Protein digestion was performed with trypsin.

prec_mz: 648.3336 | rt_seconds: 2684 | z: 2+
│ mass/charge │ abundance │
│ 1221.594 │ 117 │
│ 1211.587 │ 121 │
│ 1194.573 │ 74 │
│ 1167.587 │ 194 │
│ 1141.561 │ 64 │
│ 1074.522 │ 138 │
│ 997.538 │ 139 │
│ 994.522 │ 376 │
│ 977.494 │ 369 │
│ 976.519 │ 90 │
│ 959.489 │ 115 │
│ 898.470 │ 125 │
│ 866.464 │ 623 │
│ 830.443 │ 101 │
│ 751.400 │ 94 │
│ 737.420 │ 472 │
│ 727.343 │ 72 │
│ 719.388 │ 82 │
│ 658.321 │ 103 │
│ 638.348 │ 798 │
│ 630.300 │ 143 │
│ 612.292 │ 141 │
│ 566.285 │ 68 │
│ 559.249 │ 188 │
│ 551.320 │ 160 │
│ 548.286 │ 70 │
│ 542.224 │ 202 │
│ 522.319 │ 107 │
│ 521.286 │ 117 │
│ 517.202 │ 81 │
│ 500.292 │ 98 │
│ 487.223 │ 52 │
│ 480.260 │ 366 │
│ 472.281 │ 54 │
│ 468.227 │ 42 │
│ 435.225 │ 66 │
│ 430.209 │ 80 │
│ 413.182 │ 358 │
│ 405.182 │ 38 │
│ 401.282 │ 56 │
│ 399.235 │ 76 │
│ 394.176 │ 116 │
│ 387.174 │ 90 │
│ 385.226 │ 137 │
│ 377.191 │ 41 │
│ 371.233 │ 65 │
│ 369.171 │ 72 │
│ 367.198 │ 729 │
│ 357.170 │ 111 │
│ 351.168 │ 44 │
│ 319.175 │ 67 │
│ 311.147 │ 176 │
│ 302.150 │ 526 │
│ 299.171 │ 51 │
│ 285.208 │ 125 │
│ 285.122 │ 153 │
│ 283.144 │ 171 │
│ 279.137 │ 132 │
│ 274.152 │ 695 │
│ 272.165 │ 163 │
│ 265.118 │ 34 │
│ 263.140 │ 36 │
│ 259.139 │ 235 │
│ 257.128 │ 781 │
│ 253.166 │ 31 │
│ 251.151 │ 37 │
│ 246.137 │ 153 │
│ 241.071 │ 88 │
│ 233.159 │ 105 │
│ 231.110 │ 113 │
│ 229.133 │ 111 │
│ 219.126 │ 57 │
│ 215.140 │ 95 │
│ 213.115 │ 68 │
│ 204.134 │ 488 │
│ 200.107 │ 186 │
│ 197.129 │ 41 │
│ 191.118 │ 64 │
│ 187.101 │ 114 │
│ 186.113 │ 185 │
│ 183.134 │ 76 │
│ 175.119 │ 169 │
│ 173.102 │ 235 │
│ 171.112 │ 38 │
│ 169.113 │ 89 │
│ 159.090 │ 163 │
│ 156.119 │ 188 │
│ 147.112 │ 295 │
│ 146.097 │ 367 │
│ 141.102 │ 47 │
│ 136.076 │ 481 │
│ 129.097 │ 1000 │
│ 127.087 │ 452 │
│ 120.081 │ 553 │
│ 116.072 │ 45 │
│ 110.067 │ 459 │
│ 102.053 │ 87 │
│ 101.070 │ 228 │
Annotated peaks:
y1 +K 147.112
y2 +G 204.134
y3 +Y 367.198
y5 +AL 551.320
y6 +S 638.348
y7 +V 737.420
y8 +E 866.464
y9 +Q 994.522
b2 +[+26.0157]-QF 302.150
b3 +Q 430.209
b4 +E 559.249
b5 +V 658.321
y9-18 976.519
y9-17 977.494
b2-17 285.122
b3-17 413.182
b4-17 542.224
b6-18 727.343
b9-18 1074.522
a1 127.087
a2 274.152
SALY internal 435.225
immonium Q 101.070
immonium F 120.081
immonium Y 136.076
Ranked matches:
#1 [+26.0157]-QFQEVSALYGK - 0.70
Precursor neutral mass: 1294.653 Da